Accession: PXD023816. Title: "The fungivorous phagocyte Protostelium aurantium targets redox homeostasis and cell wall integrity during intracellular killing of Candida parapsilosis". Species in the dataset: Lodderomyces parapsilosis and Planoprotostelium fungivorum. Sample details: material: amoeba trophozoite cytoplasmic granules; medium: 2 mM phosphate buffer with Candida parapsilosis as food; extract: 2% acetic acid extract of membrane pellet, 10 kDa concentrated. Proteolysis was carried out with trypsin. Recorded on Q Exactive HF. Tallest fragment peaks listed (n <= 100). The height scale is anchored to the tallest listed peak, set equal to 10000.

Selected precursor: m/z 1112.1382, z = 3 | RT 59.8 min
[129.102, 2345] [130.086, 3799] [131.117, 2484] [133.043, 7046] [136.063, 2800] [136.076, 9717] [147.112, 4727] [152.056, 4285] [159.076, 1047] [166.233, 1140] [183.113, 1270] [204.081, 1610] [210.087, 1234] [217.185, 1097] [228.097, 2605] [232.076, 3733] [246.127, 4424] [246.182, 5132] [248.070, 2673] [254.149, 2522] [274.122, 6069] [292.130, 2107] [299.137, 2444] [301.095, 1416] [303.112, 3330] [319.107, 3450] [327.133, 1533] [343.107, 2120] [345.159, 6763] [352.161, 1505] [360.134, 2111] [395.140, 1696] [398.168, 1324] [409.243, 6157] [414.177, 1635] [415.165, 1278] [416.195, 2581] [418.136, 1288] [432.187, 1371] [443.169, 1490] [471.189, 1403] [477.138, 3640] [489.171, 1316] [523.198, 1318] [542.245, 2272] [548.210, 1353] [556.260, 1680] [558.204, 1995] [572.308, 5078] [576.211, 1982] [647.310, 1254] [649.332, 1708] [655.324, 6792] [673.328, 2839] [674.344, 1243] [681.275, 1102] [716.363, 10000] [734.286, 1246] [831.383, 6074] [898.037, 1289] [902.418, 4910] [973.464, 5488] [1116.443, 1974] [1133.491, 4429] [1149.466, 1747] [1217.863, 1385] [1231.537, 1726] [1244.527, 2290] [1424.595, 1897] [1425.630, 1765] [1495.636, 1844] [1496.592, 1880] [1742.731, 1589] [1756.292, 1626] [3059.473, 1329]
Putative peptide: LC(+57.02)AAGTVSC(+57.02)NDVC(+57.02)IASC(+57.02)AYQC(+57.02)AADGSYYVK (confidence 99%)
Error: +1.8 ppm
What each peak is: 129.102: y1-18 | 130.086: y1-17 | 133.043: C(cam) immonium | 136.076: Y immonium | 147.112: y1 | 159.076: GT internal | 204.081: C(+57.02)A-28 internal | 232.076: C(+57.02)A internal | 246.127: a2 | 246.182: y2 | 248.070: SC(+57.02) internal | 274.122: b2 | 292.130: YQ internal | 299.137: YY-28 internal | 301.095: ASC(+57.02)-18 internal | 303.112: C(+57.02)AA internal | 319.107: ASC(+57.02) internal | 327.133: YY internal | 345.159: b3 | 360.134: QC(+57.02)A internal | 395.140: C(+57.02)AY internal | 409.243: y3 | 416.195: b4 | 418.136: C(+57.02)AAD internal | 432.187: C(+57.02)IAS internal | 471.189: GSYY internal | 477.138: SC(+57.02)ND internal | 489.171: C(+57.02)NDV internal | 523.198: C(+57.02)AYQ internal | 556.260: b6-18 | 572.308: y4 | 655.324: b7-18 | 673.328: b7 | 716.363: y6 | 831.383: y7 | 902.418: y8 | 973.464: y9 | 1133.491: y10 | 1149.466: b11 | 1244.527: y11-17 | 1424.595: y12 | 1495.636: y13 | 1742.731: y15